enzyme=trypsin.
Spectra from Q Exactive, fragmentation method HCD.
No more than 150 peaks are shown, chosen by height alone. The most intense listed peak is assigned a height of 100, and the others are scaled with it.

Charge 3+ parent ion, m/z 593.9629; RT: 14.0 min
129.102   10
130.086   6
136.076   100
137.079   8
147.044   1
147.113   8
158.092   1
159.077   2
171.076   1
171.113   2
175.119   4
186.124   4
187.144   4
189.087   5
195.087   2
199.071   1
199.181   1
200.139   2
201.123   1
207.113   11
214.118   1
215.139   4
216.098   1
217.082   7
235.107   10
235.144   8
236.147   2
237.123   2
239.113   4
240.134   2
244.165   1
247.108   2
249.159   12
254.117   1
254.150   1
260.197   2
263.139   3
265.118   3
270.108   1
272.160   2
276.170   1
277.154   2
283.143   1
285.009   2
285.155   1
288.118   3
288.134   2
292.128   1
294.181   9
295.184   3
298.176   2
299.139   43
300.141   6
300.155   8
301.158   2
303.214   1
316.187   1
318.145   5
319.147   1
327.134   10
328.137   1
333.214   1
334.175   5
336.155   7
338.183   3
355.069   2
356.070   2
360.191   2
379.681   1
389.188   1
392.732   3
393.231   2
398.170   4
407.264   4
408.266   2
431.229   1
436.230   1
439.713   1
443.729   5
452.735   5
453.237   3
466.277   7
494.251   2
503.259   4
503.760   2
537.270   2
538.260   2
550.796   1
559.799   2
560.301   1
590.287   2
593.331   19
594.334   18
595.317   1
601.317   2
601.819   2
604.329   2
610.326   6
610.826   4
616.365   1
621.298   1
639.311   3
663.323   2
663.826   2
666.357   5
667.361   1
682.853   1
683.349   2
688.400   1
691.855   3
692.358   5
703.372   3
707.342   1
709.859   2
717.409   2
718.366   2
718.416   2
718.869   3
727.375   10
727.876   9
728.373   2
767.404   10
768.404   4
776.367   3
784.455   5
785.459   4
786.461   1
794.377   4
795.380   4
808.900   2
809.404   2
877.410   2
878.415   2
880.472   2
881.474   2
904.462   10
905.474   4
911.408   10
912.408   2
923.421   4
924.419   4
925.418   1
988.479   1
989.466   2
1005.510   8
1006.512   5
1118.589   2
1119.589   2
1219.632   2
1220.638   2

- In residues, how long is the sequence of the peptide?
  14 amino acid residues.

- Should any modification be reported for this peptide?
  Modifications to report: none.

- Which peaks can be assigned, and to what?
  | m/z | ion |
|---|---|
| 147.113 | y1 +K |
| 303.214 | y2 +R |
| 466.277 | y3 +Y |
| 666.357 | y5 +AE |
| 767.404 | y6 +T |
| 904.462 | y7 +H |
| 452.735 | y7 2+ |
| 1005.510 | y8 +T |
| 503.259 | y8 2+ |
| 1118.589 | y9 +L |
| 559.799 | y9 2+ |
| 1219.632 | y10 +T |
| 610.326 | y10 2+ |
| 691.855 | y11 2+ +Y |
| 727.375 | y12 2+ +A |
| 808.900 | y13 2+ +Y |
| 327.134 | b2 +YY |
| 398.170 | b3 +A |
| 129.102 | y1-H2O |
| 130.086 | y1-NH3 |
| 443.729 | y7-H2O 2+ |
| 988.479 | y8-NH3 |
| 494.251 | y8-H2O 2+ |
| 550.796 | y9-H2O 2+ |
| 601.317 | y10-H2O 2+ |
| 682.853 | y11-H2O 2+ |
| 683.349 | y11-NH3 2+ |
| 718.366 | y12-H2O 2+ |
| 299.139 | a2 |
| 187.144 | internal TL-CO |
| 207.113 | internal YA-CO |
| 215.139 | internal TL |
| 235.107 | internal YA |
| 237.123 | internal YT-CO |
| 239.113 | internal TH |
| 247.108 | internal YT-H2O |
| 265.118 | internal YT |
| 298.176 | internal TLT-H2O |
| 316.187 | internal TLT |
| 318.145 | internal AYT-H2O |
| 336.155 | internal AYT |
| 136.076 | imm Y |
| 137.079 | imm Y iso1 |
| 300.141 | a2 iso1 |
| 319.147 | internal AYT-H2O iso1 |
| 328.137 | b2 iso1 |
| 453.237 | y7 2+ iso1 |
| 503.760 | y8 2+ iso1 |
| 560.301 | y9 2+ iso1 |
| 601.819 | y10-H2O 2+ iso1 |
| 610.826 | y10 2+ iso1 |
| 667.361 | y5 iso1 |
| 692.358 | y11 2+ iso1 |
| 718.869 | y12-H2O 2+ iso1 |
| 727.876 | y12 2+ iso1 |
| 728.373 | y12 2+ iso2 |
| 768.404 | y6 iso1 |
| 809.404 | y13 2+ iso1 |
| 905.474 | y7 iso1 |
| 1006.512 | y8 iso1 |
| 1119.589 | y9 iso1 |
| 1220.638 | y10 iso1 |

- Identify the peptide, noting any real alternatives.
  YYAYTLTHTAEYRK
Probability: 99%